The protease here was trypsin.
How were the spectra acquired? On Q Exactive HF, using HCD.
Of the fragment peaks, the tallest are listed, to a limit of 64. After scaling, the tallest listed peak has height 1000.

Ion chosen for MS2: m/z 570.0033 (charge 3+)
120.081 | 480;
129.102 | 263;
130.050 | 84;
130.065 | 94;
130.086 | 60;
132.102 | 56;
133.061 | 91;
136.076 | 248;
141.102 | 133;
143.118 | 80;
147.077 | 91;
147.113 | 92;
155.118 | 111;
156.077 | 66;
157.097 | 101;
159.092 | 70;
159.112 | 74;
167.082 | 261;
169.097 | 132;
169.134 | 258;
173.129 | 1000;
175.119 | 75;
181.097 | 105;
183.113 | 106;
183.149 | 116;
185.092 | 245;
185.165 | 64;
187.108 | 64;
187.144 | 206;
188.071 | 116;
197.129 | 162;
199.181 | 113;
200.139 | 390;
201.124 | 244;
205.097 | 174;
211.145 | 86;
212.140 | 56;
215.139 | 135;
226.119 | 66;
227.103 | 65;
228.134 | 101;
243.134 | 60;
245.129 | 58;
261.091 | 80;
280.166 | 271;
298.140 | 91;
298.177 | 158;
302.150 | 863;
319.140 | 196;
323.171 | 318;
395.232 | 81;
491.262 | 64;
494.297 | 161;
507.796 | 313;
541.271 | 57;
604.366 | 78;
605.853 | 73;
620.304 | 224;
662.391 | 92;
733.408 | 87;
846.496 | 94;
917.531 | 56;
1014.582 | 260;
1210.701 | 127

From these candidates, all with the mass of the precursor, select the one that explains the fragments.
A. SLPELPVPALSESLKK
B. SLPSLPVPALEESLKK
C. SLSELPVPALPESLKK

B, SLPSLPVPALEESLKK. The number of matched b and y ions is 4 for A, 12 for B and 3 for C.

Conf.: 99%
What each peak is:
mz,ion
129.10,y1-H2O
130.09,y1-NH3
147.11,y1
173.13,a2
183.11,b2-H2O
201.12,b2
280.17,b3-H2O
298.18,b3
494.30,int. PSLPV
507.80,y9 2+
604.37,y5
605.85,y11 2+
662.39,y12 2+
733.41,y6
846.50,y7
917.53,y8
1014.58,y9
1210.70,y11